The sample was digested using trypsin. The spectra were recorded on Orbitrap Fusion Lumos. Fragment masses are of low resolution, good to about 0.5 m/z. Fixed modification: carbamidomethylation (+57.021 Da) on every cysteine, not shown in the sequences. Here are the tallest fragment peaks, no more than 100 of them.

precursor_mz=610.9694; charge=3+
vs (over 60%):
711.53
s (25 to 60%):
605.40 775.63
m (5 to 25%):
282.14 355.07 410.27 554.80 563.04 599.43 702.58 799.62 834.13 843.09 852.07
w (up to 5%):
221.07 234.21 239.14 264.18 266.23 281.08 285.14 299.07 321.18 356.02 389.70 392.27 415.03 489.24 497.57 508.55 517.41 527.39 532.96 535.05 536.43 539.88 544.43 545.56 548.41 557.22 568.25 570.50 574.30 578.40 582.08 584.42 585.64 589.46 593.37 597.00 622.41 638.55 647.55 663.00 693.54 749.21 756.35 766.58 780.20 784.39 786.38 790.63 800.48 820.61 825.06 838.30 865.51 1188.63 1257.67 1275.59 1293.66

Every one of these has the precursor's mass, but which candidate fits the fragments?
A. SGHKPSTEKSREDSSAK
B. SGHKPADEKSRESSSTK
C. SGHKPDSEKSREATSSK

Result: C, SGHKPDSEKSREATSSK. In terms of matched b and y ions, the counts are 7 for A, 11 for B and 18 for C.

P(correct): 99%
Marked peaks:
264.18: b3-18
282.14: b3
355.07: b7(2+)
410.27: b4
497.57: y9(2+)
517.41: y14(3+)
563.04: y15(3+)
582.08: y16(3+)
663.00: y12(2+)
702.58: y13-18(2+)
711.53: y13(2+)
766.58: y14-18(2+)
775.63: y14(2+)
790.63: b15-18(2+)
799.62: b15(2+)
834.13: b16-18(2+)
838.30: b8
843.09: b16(2+)